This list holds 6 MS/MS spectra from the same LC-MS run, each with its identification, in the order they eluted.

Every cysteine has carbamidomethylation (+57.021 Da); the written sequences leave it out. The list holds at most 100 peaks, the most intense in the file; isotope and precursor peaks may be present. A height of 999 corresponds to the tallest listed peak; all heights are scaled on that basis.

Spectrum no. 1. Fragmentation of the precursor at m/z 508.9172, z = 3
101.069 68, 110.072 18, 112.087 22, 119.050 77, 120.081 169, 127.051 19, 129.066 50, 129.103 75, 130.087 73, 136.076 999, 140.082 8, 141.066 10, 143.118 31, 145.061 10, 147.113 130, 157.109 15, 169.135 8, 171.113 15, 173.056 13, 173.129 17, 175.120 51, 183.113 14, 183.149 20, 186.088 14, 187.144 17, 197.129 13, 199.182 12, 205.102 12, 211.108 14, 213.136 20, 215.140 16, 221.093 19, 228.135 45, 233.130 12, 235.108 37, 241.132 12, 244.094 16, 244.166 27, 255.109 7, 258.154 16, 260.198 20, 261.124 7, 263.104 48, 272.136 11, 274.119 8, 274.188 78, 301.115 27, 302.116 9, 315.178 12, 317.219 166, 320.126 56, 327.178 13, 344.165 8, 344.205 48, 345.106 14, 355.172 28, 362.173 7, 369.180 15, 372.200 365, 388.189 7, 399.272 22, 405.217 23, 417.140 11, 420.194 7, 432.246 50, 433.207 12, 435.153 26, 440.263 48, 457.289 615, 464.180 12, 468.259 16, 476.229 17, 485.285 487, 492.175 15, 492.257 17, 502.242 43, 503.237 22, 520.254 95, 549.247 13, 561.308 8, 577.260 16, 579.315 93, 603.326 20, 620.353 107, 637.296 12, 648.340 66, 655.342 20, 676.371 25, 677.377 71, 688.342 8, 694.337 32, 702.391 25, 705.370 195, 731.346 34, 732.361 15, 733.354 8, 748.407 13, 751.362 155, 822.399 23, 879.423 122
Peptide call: RDFTPIM[Oxidation]VCDVR, 90%
PTMs: oxidation on M7; Formula: C64H105N19O20S2; Monoisotopic mass: 1523.7225 Da; Share of listed intensity explained: 9%
Identified fragments:
  175.120 y1+
  274.188 y2+
  549.247 y4+
  272.136 b2+
  520.254 b4+
  157.109 y1-H2O+
  255.109 b2-NH3+
  502.242 b4-H2O+
  492.257 a4+
  503.237 precursor-NH3+++
  112.087 imm R-NH3
  120.081 imm F
Looks chimeric with: RTNLYGAGDFDGIK, 3+, precursor 509.59. Ions: y1+ 147.113, y2+ 260.198, y3+ 317.219, b3+ 372.200, y4+ 432.246, b4+ 485.285, y5+ 579.315, b6+ 705.370, y7+ 751.362, y8+ 822.399, y9+ 879.423

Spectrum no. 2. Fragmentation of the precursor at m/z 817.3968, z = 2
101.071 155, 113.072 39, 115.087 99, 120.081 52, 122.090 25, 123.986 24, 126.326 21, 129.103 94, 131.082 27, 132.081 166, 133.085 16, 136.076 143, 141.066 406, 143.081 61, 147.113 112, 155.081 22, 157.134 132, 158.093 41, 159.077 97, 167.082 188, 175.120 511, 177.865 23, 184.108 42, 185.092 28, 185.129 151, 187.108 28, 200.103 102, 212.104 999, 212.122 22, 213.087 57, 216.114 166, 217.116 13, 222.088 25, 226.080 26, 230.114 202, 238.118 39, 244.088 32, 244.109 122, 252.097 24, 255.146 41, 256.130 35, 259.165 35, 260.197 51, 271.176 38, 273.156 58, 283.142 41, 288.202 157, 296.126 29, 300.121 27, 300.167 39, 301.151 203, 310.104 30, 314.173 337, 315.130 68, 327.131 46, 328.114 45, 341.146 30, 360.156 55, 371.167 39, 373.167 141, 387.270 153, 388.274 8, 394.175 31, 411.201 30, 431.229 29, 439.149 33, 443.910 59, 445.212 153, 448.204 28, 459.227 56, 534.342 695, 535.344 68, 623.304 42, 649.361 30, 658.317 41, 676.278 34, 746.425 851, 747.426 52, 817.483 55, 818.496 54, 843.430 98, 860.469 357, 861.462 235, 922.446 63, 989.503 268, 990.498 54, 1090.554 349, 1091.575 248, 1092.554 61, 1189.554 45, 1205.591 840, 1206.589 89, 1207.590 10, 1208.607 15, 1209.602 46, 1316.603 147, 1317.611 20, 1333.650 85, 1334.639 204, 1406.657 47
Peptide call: GTAAQDTENPDFVIR, 99%
PTMs: none; Formula: C69H108N20O26; Monoisotopic mass: 1632.7744 Da; Share of listed intensity explained: 66%
Identified fragments:
  175.120 y1+
  288.202 y2+
  387.270 y3+
  534.342 y4+
  649.361 y5+
  746.425 y6+
  860.469 y7+
  989.503 y8+
  1090.554 y9+
  1205.591 y10+
  1333.650 y11+
  159.077 b2+
  230.114 b3+
  301.151 b4+
  158.093 y1-NH3+
  271.176 y2-NH3+
  843.430 y7-NH3+
  1316.603 y11-NH3+
  658.317 y11-H2O++
  141.066 b2-H2O+
  212.104 b3-H2O+
  283.142 b4-H2O+
  411.201 b5-H2O+
  131.082 a2+
  273.156 a4+
  115.087 internal AA-CO
  143.081 internal AA
  185.092 internal PD-CO
  200.103 internal AQ
  213.087 internal PD
  315.130 internal AQD
  327.131 internal NPD
  341.146 internal ENP
  360.156 internal PDF
  459.227 internal PDFV
  101.071 imm Q
  120.081 imm F
  388.274 y3+ isotope
  535.344 y4+ isotope
  747.426 y6+ isotope
  990.498 y8+ isotope
  1206.589 y10+ isotope
  1207.590 y10+ 2nd isotope
  1317.611 y11-NH3+ isotope

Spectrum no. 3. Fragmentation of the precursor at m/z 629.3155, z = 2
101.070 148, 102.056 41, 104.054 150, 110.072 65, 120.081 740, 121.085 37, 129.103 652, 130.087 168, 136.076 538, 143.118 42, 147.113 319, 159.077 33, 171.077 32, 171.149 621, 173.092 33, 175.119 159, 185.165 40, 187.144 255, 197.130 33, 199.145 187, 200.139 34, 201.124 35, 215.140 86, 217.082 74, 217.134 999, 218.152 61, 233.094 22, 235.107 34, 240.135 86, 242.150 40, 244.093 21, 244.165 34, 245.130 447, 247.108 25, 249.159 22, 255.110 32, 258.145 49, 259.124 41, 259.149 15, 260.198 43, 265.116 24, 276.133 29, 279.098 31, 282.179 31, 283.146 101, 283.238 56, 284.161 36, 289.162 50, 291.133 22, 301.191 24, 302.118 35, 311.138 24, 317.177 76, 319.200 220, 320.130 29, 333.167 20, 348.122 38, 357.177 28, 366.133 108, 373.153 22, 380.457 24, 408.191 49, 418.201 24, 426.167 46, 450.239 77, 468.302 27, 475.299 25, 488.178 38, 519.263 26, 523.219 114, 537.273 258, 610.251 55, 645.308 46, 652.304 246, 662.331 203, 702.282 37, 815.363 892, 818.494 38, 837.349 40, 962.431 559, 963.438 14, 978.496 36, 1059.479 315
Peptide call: VVPFYDSMTAK, 99%
PTMs: none; Formula: C58H88N12O17S; Monoisotopic mass: 1256.6111 Da; Share of listed intensity explained: 78%
Identified fragments:
  147.113 y1+
  218.152 y2+
  319.200 y3+
  450.239 y4+
  537.273 y5+
  652.304 y6+
  815.363 y7+
  962.431 y8+
  1059.479 y9+
  199.145 b2+
  129.103 y1-H2O+
  130.087 y1-NH3+
  200.139 y2-H2O+
  201.124 y2-NH3+
  301.191 y3-H2O+
  519.263 y5-H2O+
  171.149 a2+
  173.092 internal TA
  197.130 internal VP
  217.134 internal PF-CO
  233.094 internal MT
  245.130 internal PF
  279.098 internal YD
  283.146 internal FY-CO
  302.118 internal SMT-H2O
  311.138 internal FY
  320.130 internal SMT
  348.122 internal YDS-H2O
  366.133 internal YDS
  408.191 internal PFY
  426.167 internal FYD
  523.219 internal PFYD
  610.251 internal PFYDS
  104.054 imm M
  120.081 imm F
  136.076 imm Y
  121.085 imm F isotope
  963.438 y8+ isotope

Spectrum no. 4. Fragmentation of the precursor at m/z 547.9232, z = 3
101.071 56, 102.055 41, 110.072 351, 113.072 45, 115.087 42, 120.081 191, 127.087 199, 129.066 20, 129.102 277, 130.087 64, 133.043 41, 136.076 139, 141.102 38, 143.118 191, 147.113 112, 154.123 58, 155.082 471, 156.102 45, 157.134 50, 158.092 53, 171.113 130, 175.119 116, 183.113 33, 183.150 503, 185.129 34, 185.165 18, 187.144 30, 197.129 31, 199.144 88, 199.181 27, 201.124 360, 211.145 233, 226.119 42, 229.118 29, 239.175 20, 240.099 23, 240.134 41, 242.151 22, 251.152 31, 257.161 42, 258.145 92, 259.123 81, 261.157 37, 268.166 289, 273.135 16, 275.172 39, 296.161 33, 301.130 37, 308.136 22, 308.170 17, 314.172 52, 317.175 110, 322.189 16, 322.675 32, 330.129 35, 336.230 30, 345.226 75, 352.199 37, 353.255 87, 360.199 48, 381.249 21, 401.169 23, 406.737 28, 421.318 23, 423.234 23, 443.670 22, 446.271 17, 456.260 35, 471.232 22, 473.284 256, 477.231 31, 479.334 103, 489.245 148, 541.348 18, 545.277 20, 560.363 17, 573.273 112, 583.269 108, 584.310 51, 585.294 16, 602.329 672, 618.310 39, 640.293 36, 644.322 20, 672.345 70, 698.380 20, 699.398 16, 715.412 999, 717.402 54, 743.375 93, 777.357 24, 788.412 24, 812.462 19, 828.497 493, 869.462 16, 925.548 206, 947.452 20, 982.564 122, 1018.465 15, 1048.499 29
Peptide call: TLHSYWDGVCTFR, 90%
PTMs: only the fixed ones; Formula: C74H104N20O21S; Monoisotopic mass: 1640.7406 Da; Share of listed intensity explained: 12%
Identified fragments:
  175.119 y1+
  322.189 y2+
  423.234 y3+
  583.269 y4+
  352.199 b3+
  158.092 y1-NH3+
  197.129 b2-H2O+
  187.144 a2+
  110.072 imm H
  120.081 imm F
  133.043 imm C(cam)
  136.076 imm Y

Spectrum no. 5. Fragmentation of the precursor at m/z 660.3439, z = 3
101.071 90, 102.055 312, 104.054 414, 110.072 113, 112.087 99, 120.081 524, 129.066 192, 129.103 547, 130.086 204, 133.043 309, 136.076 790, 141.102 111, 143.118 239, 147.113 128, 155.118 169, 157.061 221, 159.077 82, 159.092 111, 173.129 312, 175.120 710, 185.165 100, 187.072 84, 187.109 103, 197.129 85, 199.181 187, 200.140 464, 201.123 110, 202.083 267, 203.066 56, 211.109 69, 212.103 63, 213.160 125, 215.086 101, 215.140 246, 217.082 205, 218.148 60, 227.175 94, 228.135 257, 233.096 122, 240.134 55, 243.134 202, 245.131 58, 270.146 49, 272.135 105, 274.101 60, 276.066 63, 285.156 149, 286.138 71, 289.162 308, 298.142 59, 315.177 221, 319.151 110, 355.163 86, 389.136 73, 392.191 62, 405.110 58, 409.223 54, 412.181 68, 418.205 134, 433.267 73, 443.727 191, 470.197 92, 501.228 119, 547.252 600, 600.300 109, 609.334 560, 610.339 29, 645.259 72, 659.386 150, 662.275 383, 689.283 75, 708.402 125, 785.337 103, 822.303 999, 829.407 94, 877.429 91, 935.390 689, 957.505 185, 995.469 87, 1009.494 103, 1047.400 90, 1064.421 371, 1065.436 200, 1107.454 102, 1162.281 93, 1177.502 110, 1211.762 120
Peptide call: TDVNAVVITGDDAVSIYAR, 90%
PTMs: none; Formula: C85H139N23O31; Monoisotopic mass: 1978.0007 Da; Share of listed intensity explained: 19%
Identified fragments:
  175.120 y1+
  409.223 y3+
  609.334 y5+
  708.402 y6+
  1009.494 y9+
  217.082 b2+
  501.228 b5+
  600.300 b6+
  392.191 y3-NH3+
  877.429 y8-NH3+
  298.142 b3-H2O+
  412.181 b4-H2O+
  112.087 imm R-NH3
  136.076 imm Y
  610.339 y5+ isotope
Looks chimeric with: NSDGIDSLIEICDEENR, 3+, precursor 660.30. Ions: b2+ 202.083, y2+ 289.162, y3+ 418.205, y5+ 662.275, y6+ 822.303, y7+ 935.390

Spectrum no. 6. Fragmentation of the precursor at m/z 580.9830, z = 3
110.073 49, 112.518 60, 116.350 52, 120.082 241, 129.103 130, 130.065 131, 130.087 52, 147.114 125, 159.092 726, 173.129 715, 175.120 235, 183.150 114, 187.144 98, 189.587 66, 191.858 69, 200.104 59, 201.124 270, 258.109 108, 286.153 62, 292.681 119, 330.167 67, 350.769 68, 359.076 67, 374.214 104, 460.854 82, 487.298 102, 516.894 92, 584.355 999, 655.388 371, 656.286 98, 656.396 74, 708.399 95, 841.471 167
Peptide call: SIAGEISEIWAPLAQR, 90%
PTMs: none; Formula: C78H125N21O24; Monoisotopic mass: 1739.9206 Da; Share of listed intensity explained: 71%
Identified fragments:
  175.120 y1+
  374.214 y3+
  487.298 y4+
  584.355 y5+
  292.681 y5++
  655.388 y6+
  841.471 y7+
  201.124 b2+
  286.153 y2-NH3+
  173.129 a2+
  200.104 internal AQ
  258.109 internal AGE
  330.167 internal EIS
  159.092 imm W
  656.396 y6+ isotope

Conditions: Sample conditions: material: cell pellet. Proteins were digested with trypsin. MS/MS acquired on Q Exactive.